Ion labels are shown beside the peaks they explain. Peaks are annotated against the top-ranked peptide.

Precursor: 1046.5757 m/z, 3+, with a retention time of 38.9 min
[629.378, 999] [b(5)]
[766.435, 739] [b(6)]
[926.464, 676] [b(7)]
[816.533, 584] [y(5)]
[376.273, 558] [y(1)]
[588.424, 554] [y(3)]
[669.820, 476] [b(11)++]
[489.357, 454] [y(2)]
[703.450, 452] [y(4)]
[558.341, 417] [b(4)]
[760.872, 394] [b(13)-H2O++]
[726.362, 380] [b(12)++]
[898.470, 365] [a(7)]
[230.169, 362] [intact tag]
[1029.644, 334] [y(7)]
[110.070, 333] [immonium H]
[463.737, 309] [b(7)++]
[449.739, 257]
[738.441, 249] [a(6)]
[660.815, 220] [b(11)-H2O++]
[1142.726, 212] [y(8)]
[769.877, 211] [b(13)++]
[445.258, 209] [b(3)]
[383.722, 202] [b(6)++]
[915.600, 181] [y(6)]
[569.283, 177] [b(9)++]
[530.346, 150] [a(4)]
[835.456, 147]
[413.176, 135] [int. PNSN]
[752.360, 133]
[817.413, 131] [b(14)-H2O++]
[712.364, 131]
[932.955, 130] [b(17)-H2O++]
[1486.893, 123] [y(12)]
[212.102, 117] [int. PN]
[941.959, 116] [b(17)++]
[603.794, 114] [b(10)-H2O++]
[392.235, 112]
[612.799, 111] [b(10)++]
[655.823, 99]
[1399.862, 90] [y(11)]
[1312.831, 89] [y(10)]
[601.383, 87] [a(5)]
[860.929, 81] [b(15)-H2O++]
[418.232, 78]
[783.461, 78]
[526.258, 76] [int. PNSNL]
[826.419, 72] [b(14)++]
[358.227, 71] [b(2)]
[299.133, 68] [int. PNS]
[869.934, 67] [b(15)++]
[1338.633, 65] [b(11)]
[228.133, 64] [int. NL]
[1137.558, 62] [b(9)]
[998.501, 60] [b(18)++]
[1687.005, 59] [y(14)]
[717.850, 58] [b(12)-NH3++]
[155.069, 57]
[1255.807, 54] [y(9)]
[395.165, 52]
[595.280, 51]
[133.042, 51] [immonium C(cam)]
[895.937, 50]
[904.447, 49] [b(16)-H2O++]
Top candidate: (+229.16)-GASIAHC(+57.02)PNSNLSLSSGLLNVLDVLK(+229.16)
Est. probability: 99%
Other contenders: -
Modifications: a TMT 6/10/11-plex tag on the N-terminus, carbamidomethylation on C7 and a TMT 6/10/11-plex tag on K26; Formula: C131[13C]8H235N35[15N]2O42S; Monoisotopic mass: 3136.7320 Da; Precursor error: -8.5 ppm; Matched intensity: 91%; Bond coverage: 23 of 25

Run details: Proteins were digested with trypsin. Fragmentation used: HCD.